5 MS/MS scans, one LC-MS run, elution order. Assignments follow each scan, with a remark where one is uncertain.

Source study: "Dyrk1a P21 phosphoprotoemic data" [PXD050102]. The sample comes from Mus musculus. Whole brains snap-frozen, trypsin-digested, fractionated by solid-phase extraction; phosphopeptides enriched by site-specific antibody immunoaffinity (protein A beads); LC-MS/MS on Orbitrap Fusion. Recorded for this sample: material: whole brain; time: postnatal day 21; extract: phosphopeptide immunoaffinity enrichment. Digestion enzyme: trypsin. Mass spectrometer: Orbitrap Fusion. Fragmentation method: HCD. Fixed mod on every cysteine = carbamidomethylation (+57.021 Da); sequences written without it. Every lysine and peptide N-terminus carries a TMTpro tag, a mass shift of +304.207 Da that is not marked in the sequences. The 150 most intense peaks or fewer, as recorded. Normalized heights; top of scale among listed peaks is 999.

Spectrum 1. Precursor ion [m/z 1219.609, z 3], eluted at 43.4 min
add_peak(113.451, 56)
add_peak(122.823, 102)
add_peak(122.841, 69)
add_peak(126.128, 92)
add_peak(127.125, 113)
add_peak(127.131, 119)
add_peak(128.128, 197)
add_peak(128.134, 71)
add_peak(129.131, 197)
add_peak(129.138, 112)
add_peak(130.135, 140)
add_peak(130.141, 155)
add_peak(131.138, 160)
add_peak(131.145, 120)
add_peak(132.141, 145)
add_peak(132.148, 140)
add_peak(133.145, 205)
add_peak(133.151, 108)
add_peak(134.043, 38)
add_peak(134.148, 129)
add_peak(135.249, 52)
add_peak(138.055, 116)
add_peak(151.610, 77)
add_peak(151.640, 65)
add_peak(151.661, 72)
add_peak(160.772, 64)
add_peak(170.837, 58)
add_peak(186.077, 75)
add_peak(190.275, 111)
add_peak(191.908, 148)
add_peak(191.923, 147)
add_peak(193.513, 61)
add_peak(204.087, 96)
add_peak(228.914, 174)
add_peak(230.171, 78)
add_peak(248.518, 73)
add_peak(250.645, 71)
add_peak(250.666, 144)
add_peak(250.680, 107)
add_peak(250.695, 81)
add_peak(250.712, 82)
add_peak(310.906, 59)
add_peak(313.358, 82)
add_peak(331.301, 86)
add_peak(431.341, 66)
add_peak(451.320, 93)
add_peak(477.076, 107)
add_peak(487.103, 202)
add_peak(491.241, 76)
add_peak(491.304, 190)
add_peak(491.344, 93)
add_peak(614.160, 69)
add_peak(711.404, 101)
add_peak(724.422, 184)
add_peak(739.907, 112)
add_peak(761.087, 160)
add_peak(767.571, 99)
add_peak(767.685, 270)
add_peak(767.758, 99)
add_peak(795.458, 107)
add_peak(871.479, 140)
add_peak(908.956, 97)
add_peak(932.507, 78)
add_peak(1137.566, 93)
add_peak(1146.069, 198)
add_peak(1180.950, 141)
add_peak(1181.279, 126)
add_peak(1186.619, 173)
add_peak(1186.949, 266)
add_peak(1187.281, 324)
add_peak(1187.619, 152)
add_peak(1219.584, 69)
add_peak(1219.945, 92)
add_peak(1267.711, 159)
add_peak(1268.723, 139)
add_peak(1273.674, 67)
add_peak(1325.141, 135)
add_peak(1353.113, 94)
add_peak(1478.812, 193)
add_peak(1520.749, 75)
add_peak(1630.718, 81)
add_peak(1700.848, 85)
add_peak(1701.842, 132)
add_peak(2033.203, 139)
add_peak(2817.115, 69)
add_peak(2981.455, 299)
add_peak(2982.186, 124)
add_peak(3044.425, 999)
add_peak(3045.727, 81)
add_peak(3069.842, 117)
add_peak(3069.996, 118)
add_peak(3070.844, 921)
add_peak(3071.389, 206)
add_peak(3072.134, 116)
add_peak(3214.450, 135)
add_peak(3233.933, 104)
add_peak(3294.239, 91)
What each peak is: y1 451.320; y4 724.422; y5 795.458; y6 932.507; y11 1520.749; y15 2+ 908.956; b6 1267.711; b8 2+ 711.404; b9 1478.812; b9 2+ 739.907; y14-H2O 1701.842; y21-H3PO4 2+ 1146.069; b12-H3PO4 2+ 871.479; precursor-H3PO4 3+ 1186.619; reporter ion 126.128; reporter ion 127.125; reporter ion 127.131; reporter ion 128.128; reporter ion 128.134; reporter ion 129.131; reporter ion 129.138; reporter ion 130.135; reporter ion 130.141; reporter ion 131.138; reporter ion 131.145; reporter ion 132.141; reporter ion 132.148; reporter ion 133.145; reporter ion 133.151; reporter ion 134.148; precursor-H3PO4 3+ M+1 1186.949; precursor-H3PO4 3+ M+2 1187.281; precursor-H3PO4 3+ M+3 1187.619; b6 M+1 1268.723
Candidate peptides:
#1 GKQESEPGGPPS[Phospho]PGAATQEETHASGEK isolated at M+1 | very likely, 90%
Share of listed intensity explained: 37% | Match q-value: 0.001 | Taxon: Mus musculus

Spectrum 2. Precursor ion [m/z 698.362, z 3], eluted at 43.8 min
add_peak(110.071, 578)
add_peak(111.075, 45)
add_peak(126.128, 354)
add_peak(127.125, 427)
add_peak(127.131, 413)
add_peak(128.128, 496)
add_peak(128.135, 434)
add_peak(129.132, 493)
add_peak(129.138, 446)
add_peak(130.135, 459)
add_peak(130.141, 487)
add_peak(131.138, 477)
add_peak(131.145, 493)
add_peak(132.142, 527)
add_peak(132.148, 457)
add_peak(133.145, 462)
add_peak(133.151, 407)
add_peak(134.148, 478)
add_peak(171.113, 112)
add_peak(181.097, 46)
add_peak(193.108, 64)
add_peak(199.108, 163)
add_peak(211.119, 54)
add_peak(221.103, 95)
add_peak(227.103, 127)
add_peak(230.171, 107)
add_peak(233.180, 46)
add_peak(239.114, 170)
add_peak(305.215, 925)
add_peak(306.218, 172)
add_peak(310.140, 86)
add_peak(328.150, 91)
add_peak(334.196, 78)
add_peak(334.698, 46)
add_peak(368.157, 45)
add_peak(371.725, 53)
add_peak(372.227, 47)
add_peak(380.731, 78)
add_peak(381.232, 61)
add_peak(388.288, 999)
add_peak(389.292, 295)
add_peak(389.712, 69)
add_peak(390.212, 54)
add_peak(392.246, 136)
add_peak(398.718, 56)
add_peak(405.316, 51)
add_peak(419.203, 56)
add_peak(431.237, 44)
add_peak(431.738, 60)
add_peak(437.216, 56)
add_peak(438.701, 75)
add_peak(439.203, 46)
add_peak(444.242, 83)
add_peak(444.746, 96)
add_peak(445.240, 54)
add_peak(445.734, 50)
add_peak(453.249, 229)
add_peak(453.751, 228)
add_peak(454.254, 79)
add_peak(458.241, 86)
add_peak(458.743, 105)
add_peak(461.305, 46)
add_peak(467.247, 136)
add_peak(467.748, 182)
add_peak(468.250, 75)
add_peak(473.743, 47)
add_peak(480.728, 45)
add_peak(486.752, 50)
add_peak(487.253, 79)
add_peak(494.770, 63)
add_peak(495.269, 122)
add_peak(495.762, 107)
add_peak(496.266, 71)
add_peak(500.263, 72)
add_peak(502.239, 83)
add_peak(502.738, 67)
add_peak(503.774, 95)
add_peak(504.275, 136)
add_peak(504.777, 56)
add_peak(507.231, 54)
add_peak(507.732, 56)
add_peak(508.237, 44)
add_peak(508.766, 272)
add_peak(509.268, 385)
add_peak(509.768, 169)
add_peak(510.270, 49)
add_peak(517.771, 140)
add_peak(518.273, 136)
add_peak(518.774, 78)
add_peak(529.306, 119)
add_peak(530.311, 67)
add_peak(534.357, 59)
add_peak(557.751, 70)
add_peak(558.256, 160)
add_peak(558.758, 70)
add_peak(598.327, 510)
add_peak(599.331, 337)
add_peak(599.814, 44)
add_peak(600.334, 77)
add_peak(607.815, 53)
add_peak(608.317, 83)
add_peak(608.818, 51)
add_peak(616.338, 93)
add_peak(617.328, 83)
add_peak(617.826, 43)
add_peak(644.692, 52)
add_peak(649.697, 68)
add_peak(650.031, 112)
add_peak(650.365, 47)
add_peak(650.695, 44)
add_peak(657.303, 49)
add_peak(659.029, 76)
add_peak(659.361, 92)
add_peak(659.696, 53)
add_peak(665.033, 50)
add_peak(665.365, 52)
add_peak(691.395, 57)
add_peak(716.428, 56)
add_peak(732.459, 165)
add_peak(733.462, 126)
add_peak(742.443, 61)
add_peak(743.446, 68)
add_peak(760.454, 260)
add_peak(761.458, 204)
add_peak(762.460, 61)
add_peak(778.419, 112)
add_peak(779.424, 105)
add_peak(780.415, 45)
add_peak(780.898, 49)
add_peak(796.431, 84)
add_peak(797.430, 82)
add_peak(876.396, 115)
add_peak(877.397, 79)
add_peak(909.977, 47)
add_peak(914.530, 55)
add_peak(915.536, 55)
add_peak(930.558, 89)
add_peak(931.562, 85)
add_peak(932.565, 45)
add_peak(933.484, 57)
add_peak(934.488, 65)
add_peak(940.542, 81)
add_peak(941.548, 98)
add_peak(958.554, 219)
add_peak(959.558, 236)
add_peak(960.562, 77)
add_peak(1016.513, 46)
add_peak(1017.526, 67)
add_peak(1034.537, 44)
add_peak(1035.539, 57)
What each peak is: none made
Candidate peptides: no confident match

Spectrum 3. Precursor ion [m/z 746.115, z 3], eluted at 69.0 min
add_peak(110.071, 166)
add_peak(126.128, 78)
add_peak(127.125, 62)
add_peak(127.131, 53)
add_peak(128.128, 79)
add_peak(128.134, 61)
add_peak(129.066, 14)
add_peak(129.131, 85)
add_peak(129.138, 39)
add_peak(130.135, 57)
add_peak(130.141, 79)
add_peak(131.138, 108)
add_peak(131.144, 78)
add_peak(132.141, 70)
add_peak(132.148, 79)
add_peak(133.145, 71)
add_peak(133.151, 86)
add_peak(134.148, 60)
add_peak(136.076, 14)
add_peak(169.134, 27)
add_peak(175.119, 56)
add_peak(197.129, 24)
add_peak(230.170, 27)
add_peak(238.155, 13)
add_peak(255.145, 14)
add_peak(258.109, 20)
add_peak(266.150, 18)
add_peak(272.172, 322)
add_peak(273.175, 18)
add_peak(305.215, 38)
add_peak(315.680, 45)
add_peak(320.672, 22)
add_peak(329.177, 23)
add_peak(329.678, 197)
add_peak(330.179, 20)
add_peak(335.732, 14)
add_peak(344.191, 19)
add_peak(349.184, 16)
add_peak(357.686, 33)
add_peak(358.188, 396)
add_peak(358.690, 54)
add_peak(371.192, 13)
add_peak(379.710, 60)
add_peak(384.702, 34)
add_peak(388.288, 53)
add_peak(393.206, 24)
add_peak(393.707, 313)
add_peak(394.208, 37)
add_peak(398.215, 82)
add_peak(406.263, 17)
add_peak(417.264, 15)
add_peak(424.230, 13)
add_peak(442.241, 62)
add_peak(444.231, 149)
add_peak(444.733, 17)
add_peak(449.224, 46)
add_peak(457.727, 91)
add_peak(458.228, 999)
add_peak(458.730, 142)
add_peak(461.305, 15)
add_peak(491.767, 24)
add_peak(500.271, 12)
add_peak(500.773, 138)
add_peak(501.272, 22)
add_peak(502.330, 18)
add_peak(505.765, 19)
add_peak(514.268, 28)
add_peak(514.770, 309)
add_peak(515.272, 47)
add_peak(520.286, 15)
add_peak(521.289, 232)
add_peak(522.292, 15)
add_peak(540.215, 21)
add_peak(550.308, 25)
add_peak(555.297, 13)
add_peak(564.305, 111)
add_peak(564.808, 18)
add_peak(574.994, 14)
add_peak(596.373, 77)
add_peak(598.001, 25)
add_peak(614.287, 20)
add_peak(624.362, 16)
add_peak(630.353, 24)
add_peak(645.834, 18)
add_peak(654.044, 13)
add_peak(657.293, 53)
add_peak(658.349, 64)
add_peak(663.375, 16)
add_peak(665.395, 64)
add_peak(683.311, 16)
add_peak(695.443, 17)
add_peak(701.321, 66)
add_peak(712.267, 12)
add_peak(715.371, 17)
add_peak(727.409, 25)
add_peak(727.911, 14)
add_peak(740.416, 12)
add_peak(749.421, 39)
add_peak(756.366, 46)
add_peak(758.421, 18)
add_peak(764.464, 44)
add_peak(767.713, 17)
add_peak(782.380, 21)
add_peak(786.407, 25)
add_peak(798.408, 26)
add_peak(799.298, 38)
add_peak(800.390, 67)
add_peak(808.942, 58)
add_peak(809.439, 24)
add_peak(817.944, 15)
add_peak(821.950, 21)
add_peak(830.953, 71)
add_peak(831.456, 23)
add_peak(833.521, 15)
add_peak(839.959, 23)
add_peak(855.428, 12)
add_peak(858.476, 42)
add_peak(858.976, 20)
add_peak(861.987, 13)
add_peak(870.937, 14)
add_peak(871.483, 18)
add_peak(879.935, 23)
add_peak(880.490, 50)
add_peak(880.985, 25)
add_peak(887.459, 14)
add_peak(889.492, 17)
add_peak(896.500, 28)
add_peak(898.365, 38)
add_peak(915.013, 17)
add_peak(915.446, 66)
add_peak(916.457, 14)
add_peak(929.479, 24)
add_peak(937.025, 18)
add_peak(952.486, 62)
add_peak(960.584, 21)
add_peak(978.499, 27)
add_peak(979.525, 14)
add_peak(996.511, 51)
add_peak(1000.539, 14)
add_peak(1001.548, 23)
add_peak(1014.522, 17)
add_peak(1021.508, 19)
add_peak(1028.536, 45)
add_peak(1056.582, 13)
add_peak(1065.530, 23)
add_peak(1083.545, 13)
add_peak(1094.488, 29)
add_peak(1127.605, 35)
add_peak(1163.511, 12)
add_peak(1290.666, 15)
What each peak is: none made
Candidate peptides: none found

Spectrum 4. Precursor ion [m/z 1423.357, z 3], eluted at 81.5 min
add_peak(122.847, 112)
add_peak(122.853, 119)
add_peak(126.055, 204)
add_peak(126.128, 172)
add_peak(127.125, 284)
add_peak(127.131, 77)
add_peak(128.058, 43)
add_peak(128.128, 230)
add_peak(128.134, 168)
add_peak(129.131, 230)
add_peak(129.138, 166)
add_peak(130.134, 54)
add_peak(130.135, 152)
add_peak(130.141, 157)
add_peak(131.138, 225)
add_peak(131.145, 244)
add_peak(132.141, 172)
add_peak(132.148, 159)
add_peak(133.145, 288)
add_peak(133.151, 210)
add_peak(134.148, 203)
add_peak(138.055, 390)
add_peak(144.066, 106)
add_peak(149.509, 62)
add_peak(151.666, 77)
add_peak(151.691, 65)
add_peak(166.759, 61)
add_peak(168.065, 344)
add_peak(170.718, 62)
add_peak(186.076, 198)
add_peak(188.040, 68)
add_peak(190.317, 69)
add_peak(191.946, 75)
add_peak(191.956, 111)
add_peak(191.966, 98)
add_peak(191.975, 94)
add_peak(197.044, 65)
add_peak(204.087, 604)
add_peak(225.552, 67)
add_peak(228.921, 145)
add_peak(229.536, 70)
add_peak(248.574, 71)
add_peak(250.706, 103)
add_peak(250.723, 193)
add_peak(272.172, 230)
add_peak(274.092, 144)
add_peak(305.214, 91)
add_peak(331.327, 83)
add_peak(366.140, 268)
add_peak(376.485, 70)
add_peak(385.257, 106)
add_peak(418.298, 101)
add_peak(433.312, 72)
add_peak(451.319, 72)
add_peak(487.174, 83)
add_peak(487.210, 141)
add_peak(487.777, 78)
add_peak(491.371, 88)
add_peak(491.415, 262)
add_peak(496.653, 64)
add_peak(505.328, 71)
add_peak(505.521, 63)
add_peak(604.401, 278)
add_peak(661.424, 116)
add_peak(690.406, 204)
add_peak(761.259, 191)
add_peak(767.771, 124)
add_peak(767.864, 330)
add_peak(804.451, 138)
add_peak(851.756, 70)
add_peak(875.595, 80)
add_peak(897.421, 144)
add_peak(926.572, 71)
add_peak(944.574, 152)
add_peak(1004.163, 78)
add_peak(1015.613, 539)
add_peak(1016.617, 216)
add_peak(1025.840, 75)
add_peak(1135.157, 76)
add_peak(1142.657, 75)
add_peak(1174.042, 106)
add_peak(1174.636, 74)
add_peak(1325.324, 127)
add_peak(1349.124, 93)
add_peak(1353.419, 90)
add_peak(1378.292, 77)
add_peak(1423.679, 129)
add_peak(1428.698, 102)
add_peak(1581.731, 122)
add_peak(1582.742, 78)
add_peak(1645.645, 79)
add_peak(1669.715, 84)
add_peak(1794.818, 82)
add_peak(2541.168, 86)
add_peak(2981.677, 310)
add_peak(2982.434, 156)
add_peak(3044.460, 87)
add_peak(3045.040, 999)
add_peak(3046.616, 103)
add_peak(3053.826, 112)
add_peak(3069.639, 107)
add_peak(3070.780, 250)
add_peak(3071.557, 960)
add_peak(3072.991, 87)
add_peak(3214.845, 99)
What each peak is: y2 272.172; y3 385.257; y6 690.406; y7 804.451; y15 1581.731; y17 2+ 897.421; b2 505.328; b3 604.401; b4 661.424; b7 944.574; b8 1015.613; y23-NH3 2+ 1174.042; y36-H2O 2+ 1794.818; b7-H2O 926.572; intact tag 305.214; reporter ion 126.128; reporter ion 127.125; reporter ion 127.131; reporter ion 128.128; reporter ion 128.134; reporter ion 129.131; reporter ion 129.138; reporter ion 130.134; reporter ion 130.135; reporter ion 130.141; reporter ion 131.138; reporter ion 131.145; reporter ion 132.141; reporter ion 132.148; reporter ion 133.145; reporter ion 133.151; reporter ion 134.148; b8 M+1 1016.617; y15 M+1 1582.742
Candidate peptides:
#1 TVVGPSVAPGNTAPS[Phospho]PSSPTSPTPDGTASSEMNNPHAIPR isolated at M+1 | long shot, 20%
#2 TVVGPSVAPGNTAPSPSSPTS[Phospho]PTPDGTASSEMNNPHAIPR isolated at M+1 | long shot, 20%
#3 TVVGPSVAPGNTAPSPSS[Phospho]PTSPTPDGTASSEMNNPHAIPR isolated at M+1 | long shot, 15%
#4 TVVGPSVAPGNTAPSPSSPTSPT[Phospho]PDGTASSEMNNPHAIPR isolated at M+1 | long shot, 10%
Localization is not certain.

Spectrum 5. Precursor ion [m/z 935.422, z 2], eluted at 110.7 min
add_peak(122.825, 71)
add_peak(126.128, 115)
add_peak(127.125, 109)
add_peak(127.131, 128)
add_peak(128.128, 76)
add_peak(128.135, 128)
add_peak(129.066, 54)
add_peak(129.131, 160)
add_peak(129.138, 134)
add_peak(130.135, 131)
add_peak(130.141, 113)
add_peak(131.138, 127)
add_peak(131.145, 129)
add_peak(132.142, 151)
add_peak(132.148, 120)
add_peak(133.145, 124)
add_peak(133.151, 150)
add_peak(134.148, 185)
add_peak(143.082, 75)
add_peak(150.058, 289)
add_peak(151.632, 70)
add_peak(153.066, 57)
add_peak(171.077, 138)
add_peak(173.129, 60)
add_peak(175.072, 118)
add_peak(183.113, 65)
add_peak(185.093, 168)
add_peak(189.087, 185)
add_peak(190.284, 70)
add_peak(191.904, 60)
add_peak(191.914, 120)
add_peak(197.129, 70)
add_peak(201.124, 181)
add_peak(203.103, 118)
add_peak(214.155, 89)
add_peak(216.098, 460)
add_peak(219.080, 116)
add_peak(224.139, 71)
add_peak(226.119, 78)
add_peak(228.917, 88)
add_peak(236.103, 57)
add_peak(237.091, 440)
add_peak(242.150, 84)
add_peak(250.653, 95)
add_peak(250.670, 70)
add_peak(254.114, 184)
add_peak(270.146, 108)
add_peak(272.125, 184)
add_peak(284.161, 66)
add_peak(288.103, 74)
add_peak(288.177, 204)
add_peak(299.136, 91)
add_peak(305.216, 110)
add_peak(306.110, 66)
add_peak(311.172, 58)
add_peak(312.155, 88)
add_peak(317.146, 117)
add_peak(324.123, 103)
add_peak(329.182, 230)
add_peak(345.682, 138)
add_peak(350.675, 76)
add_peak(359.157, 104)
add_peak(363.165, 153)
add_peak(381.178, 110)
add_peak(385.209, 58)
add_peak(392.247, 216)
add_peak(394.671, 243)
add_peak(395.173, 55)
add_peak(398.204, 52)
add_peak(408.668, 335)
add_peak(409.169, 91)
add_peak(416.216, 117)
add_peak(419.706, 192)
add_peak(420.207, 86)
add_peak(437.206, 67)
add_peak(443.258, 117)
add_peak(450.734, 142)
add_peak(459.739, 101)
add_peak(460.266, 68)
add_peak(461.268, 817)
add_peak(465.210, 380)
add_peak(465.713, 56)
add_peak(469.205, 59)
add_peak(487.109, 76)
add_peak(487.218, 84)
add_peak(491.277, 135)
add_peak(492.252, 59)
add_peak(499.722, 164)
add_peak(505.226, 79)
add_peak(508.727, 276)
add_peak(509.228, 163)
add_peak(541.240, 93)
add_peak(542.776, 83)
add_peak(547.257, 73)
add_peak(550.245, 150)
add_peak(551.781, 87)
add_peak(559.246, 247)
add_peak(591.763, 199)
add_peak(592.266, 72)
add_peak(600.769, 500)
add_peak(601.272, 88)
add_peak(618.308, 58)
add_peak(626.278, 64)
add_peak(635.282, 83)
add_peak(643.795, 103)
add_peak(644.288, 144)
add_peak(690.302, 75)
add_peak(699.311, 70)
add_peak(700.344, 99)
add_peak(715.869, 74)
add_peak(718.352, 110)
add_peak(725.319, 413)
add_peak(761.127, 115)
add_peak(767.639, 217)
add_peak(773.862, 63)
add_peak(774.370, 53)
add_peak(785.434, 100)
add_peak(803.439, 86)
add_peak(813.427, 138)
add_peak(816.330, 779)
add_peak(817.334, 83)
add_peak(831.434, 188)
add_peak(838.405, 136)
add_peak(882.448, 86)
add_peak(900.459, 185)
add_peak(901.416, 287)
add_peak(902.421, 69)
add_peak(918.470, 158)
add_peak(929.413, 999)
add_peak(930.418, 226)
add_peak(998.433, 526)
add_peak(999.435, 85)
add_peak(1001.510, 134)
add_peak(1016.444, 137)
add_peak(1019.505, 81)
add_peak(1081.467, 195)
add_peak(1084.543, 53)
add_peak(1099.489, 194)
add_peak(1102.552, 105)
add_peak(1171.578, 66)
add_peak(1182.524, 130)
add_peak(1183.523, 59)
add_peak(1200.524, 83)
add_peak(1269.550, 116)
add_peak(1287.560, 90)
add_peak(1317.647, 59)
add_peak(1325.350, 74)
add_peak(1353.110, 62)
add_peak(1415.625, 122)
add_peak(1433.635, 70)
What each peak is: y1 150.058; y2 237.091; y3 324.123; y4 437.206; b1 392.247; b2 559.246; b4 816.330; b5 929.413; b6 1016.444; b10 1433.635; y2-H2O 219.080; y3-H2O 306.110; y5-H2O 547.257; b2-H3PO4 461.268; b2-H2O 541.240; b4-H3PO4 718.352; b5-H3PO4 831.434; b6-H3PO4 918.470; b6-H2O 998.433; b7-H2O 1099.489; b8-H2O 1200.524; b9-H2O 1287.560; b10-H2O 1415.625; a5 901.416; internal TSQ-H2O 299.136; internal SQL-H2O 311.172; internal TSQ 317.146; internal SQL 329.182; internal SQLS 416.216; intact tag 305.216; reporter ion 126.128; reporter ion 127.125; reporter ion 127.131; reporter ion 128.128; reporter ion 128.135; reporter ion 129.131; reporter ion 129.138; reporter ion 130.135; reporter ion 130.141; reporter ion 131.138; reporter ion 131.145; reporter ion 132.142; reporter ion 132.148; reporter ion 133.145; reporter ion 133.151; reporter ion 134.148; b4 M+1 817.334; a5 M+1 902.421; b5 M+1 930.418; b6-H2O M+1 999.435
Candidate peptides:
#1 SS[Phospho]PCLSTTSQLSSM | near certain, 99%
Share of listed intensity explained: 44% | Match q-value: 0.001 | Taxon: Mus musculus | Termini: one end was not made by the enzyme